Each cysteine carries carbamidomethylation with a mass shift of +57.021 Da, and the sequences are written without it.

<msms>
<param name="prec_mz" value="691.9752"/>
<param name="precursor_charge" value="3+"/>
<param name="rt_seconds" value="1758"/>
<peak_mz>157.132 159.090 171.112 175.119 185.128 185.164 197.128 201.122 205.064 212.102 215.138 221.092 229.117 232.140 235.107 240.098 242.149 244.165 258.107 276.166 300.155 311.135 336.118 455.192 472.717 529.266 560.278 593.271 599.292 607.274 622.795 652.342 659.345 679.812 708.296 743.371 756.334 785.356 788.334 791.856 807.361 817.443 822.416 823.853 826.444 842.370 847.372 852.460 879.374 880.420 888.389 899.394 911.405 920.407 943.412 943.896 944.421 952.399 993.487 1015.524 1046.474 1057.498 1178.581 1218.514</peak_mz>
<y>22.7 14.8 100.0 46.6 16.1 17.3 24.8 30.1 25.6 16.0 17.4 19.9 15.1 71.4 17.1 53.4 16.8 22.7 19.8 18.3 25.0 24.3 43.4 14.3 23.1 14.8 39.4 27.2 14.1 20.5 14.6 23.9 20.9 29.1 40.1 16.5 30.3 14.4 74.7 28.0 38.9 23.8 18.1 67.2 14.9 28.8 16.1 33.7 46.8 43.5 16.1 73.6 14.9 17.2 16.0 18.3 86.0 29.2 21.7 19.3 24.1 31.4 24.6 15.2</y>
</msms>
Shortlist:
1. AVEQAGCDWIHVDVM(+15.99)DGR, probability 99%
PTMs: oxidation on M15; Elemental formula: C86H132N26O30S2; Matched intensity: 56%; Bond coverage: 12 of 17; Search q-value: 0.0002; Neutral mass: 2072.904 Da
Assigned peaks: y1 (175.119) | y2 (232.140) | y5 (593.271) | y6 (708.296) | y7 (807.361) | y8 (944.421) | y8++ (472.717) | y9 (1057.498) | y11++ (679.812) | y13++ (788.334) | y14++ (823.853) | y16++ (952.399) | b2 (171.112) | b3 (300.155) | y7-CH4SO (743.371) | y8-CH4SO (880.420) | y13-CH4SO++ (756.334) | y14-CH4SO++ (791.856) | y15-NH3++ (879.374) | y16-CH4SO++ (920.407) | y16-H2O++ (943.412) | y16-NH3++ (943.896) | int(VE-CO) (201.122) | int(VE) (229.117) | int(EQ-H2O) (240.098) | int(EQ) (258.107) | imm. W (159.090)

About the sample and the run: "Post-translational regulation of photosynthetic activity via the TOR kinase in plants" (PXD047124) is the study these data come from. Source organism: Nicotiana benthamiana. Agroinfiltrated leaves; biotin-labelled proteins enriched on streptavidin beads, or GFP-fusions immunoprecipitated with anti-GFP nanobody beads; on-bead or S-trap trypsin digestion; C18 nanoLC, Q Exactive Plus positive mode, top-10 DDA. The proteins underwent trypsin digestion. The data were collected using HCD fragmentation.